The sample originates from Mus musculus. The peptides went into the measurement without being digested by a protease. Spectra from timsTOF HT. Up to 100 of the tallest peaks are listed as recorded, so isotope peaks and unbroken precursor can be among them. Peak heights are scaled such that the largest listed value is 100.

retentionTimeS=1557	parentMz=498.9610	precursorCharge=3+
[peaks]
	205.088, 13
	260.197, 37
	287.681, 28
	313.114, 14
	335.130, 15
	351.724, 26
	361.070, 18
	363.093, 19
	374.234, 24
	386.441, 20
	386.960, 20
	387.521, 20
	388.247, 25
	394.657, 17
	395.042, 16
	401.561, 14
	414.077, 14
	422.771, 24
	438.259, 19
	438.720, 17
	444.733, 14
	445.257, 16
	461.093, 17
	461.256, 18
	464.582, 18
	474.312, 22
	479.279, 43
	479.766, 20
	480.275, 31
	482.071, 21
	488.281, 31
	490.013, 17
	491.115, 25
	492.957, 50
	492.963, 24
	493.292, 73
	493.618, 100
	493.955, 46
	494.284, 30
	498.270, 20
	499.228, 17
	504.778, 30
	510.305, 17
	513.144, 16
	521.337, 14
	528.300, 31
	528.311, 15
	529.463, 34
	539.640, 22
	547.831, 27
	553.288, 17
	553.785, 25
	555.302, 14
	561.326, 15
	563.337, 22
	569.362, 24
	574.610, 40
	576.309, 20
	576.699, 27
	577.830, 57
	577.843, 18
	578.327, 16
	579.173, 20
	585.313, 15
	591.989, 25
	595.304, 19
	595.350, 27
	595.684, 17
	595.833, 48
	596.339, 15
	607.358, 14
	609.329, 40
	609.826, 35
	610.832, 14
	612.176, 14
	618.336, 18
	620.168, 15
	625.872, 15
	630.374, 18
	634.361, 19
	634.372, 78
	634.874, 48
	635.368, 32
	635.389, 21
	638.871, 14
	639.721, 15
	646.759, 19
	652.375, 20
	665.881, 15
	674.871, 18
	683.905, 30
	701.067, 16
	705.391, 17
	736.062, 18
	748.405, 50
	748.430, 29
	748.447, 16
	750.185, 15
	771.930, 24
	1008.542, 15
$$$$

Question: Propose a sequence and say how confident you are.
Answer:
1) QVIHRLPMPYLK	0.98

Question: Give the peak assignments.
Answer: 634.372 b5, 493.292 prec-H2O³⁺ isotope, 577.830 y9²⁺, 748.405 y6, 492.957 prec-H2O³⁺, 479.279 b8-H2O²⁺, 609.329 b10-H2O²⁺, 260.197 y2, 609.826 b10-H2O²⁺ isotope, 488.281 b8²⁺, 528.300 b9-NH3²⁺, 683.905 y11²⁺, 374.234 b6²⁺, 479.766 b8-NH3²⁺, 618.336 b10²⁺, 578.327 y9²⁺ isotope, 665.881 b11-H2O²⁺

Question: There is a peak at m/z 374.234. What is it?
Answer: m/z 374.234, ion b6²⁺, the first 6 residues (QVIHRL), charge 2+.

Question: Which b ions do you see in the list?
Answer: b5, b6, b8 and b10.